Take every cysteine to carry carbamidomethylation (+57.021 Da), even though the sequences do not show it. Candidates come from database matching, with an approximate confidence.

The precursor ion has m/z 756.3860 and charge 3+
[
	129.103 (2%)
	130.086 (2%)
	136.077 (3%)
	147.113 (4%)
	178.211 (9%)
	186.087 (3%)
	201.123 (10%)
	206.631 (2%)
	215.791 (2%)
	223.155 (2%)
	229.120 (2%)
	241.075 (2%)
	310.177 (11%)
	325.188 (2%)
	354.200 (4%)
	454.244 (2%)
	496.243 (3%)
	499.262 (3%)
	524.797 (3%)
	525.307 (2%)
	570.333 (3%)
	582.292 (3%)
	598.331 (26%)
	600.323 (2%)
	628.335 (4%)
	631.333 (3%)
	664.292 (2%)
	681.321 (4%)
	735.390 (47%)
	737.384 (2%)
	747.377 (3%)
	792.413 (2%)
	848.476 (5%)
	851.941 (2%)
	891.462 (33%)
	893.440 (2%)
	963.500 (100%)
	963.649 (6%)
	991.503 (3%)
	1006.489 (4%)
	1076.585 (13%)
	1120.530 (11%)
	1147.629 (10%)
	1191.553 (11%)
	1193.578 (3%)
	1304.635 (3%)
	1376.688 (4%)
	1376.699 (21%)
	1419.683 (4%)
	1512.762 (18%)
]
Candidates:
1) NREVVHIDIANDPLNAADYK (confidence 0.99)
Mods: none | Molecular formula: C98H155N29O33 | Calculated mass: 2266.1342 Da | Precursor mass error: +0.9 ppm | Intensity explained: 78% | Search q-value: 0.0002 | Measured neutral mass: 2266.136 Da | Stretches of unproven order: N1-R2, E3-V4, N15-A16, A17-D18
Labelled peaks: 129.10: y1-H2O; 130.09: y1-NH3; 136.08: b2^2; 147.11: y1; 186.09: AN internal; 201.12: EV-CO internal; 229.12: EV internal; 310.18: y2; 325.19: PLN internal; 496.24: y4; 499.26: b4; 570.33: a5; 582.29: PLNAAD internal; 598.33: b5; 631.33: b11^2; 664.29: y6-NH3; 681.32: y6; 735.39: b6; 737.38: b13^2; 848.48: b7; 891.46: y8; 963.50: b8; 1006.49: y9; 1076.59: b9; 1120.53: y10; 1147.63: b10; 1191.55: y11; 1304.64: y12; 1376.69: b12; 1419.68: y13

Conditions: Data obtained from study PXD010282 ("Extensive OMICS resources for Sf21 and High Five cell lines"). The study's record names Spodoptera frugiperda and Trichoplusia ni. The sample: strain: High Five; material: cells; extract: tryptic peptides, high pH reversed-phase prefractionated; method: MaxQuant Andromeda peak list, HCD FTMS. Cleaved with trypsin. Peaks come from MaxQuant's processed lists, in which most multiply charged fragments are given as 1+.